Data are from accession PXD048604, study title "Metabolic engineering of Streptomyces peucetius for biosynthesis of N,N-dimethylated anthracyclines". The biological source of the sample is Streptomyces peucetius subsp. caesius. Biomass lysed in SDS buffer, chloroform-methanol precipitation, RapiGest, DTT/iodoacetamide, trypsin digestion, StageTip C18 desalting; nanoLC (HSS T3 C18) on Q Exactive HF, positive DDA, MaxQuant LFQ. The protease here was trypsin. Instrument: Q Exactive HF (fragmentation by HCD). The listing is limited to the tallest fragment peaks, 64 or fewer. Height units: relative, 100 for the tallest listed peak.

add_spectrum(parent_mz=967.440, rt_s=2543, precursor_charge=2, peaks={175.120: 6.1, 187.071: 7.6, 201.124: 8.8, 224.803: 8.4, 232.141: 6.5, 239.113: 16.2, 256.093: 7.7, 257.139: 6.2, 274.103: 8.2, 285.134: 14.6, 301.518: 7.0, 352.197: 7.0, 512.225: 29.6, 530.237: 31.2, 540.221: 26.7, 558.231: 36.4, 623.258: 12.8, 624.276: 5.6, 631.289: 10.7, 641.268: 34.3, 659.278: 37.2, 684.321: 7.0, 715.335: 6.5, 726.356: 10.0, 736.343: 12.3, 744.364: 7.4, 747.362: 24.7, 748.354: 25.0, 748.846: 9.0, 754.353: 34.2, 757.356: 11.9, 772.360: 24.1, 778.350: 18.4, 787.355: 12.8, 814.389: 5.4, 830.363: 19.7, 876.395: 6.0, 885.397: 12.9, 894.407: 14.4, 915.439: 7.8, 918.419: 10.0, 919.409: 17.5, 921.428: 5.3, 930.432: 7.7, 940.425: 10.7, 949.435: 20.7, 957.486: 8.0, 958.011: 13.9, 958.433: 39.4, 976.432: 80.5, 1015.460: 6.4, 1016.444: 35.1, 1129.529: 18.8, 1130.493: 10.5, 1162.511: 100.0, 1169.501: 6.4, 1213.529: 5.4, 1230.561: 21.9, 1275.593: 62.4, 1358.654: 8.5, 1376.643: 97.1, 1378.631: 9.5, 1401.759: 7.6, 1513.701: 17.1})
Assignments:
- 747.36: y7
- 919.41: y9 +GD
- 976.43: y10 +G
- 1162.51: y11 +W
- 1275.59: y12 +L
- 1376.64: y13 +T
- 1513.70: y14 +H
- 757.36: y14 2+
- 187.07: b2 +EG
- 274.10: b3 +S
- 558.23: b5 +FH
- 659.28: b6 +T
- 772.36: b7 +L
- 958.43: b8 +W
- 1015.46: b9 +G
- 787.36: b14 2+
- 894.41: b16 2+ +VD
- 748.35: y14-H2O 2+
- 748.85: y14-NH3 2+
- 256.09: b3-H2O
- 540.22: b5-H2O
- 641.27: b6-H2O
- 754.35: b7-H2O
- 940.43: b8-H2O
- 1169.50: b11-H2O
- 778.35: b14-H2O 2+
- 885.40: b16-H2O 2+
- 530.24: a5
- 744.36: a7
- 239.11: int. HT
- 257.14: int. FH-CO
- 285.13: int. FH
- 352.20: int. HTL
First choice: EGSFHTLWGGDRTEVDAG (confident, 99%)
PTMs: none
Intensity explained: 71%
Cleavages seen: 11 of 17
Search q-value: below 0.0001
Protein: 6-phosphogluconate dehydrogenase, decarboxylating (gndA, A0ABY6IFW0)
Observed mass: 1932.865 Da